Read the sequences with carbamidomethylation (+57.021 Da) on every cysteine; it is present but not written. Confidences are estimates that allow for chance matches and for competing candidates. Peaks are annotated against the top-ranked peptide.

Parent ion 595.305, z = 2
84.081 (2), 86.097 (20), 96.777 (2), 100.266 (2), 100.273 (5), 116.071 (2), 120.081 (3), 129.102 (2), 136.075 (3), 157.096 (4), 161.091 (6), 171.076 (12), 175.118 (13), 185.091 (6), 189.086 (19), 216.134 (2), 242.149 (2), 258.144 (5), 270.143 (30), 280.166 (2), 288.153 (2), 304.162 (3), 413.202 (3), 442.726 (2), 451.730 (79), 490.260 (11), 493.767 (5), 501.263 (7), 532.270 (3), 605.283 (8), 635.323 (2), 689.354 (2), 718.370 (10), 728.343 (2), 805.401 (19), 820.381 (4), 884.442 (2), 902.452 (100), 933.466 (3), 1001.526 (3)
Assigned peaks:
175.118	y1
490.260	y4
605.283	y5
718.370	y6
805.401	y7
902.452	y8
451.730	y8^2
1001.526	y9
501.263	y9^2
189.086	b2
288.153	b3
884.442	y8-H2O
442.726	y8-H2O^2
171.076	b2-H2O
270.143	b3-H2O
161.091	a2
157.096	internal PS-CO
185.091	internal PS
413.202	internal PSID
86.097	imm. L/I
Likeliest peptide: TSVPSIDSIDR
Posterior probability: 99%
PTMs: none; Matched intensity: 86%; Order not shown by the fragments: T1-S2, S8-D10

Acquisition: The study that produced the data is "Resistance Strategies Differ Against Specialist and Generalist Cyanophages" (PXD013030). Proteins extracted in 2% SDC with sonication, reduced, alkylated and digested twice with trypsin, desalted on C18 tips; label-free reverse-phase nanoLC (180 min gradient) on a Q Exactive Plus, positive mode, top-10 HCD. Conditions of this sample: organism: Synechococcus; treatment: cyanophage infection. The protease here was trypsin. Fragmentation used: HCD.